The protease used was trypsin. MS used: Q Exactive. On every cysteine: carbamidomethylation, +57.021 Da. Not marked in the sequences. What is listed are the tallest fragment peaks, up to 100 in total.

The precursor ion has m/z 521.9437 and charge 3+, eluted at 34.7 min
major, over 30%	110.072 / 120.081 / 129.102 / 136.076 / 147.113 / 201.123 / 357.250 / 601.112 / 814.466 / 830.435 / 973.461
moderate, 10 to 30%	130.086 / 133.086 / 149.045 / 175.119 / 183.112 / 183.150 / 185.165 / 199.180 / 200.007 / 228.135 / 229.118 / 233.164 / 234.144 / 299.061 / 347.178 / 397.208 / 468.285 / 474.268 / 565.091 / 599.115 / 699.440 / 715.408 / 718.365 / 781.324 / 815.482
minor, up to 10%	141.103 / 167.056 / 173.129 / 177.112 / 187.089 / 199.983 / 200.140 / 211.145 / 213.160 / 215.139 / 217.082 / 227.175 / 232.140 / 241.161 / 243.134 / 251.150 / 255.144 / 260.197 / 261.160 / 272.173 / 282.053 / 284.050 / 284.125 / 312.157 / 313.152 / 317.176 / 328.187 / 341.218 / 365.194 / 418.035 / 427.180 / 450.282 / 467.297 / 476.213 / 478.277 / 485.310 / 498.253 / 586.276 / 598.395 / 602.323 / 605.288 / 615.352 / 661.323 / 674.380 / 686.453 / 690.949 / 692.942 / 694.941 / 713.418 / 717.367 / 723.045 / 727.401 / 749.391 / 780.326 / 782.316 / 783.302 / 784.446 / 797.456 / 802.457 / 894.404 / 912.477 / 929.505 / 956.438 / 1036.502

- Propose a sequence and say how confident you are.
  LLNLHPNTYTYSK
Chance of being right: 99%

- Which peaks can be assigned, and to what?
  y8 at 973.461, immonium H at 110.072, immonium Y at 136.076, y1 at 147.113, y1-H2O at 129.102, a2 at 199.180, y1-NH3 at 130.086, y3 at 397.208, y2 at 234.144, NLH internal at 365.194, b2 at 227.175, b7-H2O at 784.446, y4 at 498.253, LNLH internal at 478.277, PNT internal at 313.152, y8-NH3 at 956.438, b3 at 341.218, PNTY internal at 476.213, y5 at 661.323, b7 at 802.457

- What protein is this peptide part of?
  Fatty acyl-CoA reductase (412986, A0A7M7GZ98), residues 199 to 211; number of other genes with the same peptide: 1.

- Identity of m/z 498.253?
  You are looking at y4 at m/z 498.253, which corresponds to the last 4 residues (TYSK), charge 1+.

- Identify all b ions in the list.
  b2, b3 and b7.

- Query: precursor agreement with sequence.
  A theoretical m/z of 521.9437 puts the error at 0.0 ppm.